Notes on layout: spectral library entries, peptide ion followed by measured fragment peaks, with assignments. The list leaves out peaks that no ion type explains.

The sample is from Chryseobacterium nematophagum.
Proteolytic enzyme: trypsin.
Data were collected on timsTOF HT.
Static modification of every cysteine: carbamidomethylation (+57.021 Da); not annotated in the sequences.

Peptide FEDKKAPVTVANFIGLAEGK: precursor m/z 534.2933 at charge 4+
315.17 5 y3-H2O
333.18 9 y3
404.21 15 y4
517.30 4 y5
549.31 8 b10-H2O²⁺
556.31 12 y6-H2O
557.30 5 y6-NH3
574.32 100 y6
593.83 7 b11²⁺
601.82 5 y12-NH3²⁺
648.34 4 b5
687.40 7 y7
719.37 4 b6
915.48 5 b8
998.54 7 b9-H2O
1016.54 6 b9
1087.62 14 a10
1115.60 3 b10
1282.67 8 b12-H2O
1300.69 59 b12
1301.73 10 y13-NH3
1430.73 4 b13-NH3
1447.76 19 b13
Estimated confidence: 0.99